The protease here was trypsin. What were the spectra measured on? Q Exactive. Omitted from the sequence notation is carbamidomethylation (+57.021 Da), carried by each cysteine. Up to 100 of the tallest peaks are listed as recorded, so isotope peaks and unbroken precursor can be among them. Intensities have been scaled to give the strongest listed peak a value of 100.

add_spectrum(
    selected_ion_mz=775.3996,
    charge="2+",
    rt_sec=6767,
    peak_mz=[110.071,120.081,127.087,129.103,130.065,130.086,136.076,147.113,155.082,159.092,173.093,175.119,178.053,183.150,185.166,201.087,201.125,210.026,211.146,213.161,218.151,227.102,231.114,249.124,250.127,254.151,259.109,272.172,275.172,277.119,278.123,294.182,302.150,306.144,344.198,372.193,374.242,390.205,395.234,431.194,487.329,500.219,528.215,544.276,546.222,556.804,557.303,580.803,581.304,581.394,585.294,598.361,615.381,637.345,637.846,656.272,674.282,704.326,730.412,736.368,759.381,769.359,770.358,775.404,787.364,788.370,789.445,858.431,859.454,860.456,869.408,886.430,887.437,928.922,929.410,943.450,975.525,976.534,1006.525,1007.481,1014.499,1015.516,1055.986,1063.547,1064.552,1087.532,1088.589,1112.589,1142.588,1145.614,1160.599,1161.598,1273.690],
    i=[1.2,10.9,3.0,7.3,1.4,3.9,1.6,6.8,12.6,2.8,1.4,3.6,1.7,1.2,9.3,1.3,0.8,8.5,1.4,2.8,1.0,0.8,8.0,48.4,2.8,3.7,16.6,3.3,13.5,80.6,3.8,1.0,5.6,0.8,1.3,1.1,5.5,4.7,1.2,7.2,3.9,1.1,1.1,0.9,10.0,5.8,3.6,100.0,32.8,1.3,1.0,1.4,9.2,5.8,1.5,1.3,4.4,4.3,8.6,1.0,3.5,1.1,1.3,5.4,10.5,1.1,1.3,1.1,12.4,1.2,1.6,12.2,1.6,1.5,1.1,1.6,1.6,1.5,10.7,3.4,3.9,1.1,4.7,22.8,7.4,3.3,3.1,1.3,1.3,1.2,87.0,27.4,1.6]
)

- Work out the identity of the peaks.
  y(1)+	147.113
y(2)+	218.151
y(3)+	275.172
y(4)+	374.242
y(5)+	487.329
y(6)+	615.381
y(7)+	730.412
y(8)+	859.454
y(9)+	1006.525
y(10)+	1063.547
y(11)+	1160.599
y(11)++	580.803
y(12)+	1273.690
y(12)++	637.345
b(2)+	277.119
b(3)+	390.205
b(5)+	544.276
y(1)-H2O+	129.103
y(1)-NH3+	130.086
y(2)-NH3+	201.125
y(6)-NH3+	598.361
y(11)-H2O+	1142.588
b(2)-H2O+	259.109
b(3)-H2O+	372.193
a(2)+	249.124
precursor++	775.404
int PG-CO	127.087
int PG	155.082
int IP-CO	183.150
int LV-CO	185.166
int IP	211.146
int LV	213.161
int PGF	302.150
int PGFE	431.194
int PGFED	546.222
int PGFEDQ	674.282
Imm-F	120.081
a(2)+ 13C	250.127
b(2)+ 13C	278.123
y(11)++ 13C	581.304
y(12)++ 13C	637.846
y(8)+ 13C	860.456
y(10)+ 13C	1064.552
y(11)+ 13C	1161.598

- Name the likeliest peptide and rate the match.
  EFIPGFEDQLVGAK - 0.99

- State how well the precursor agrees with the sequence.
  The m/z calculates to 775.3985, so the error is +1.4 ppm.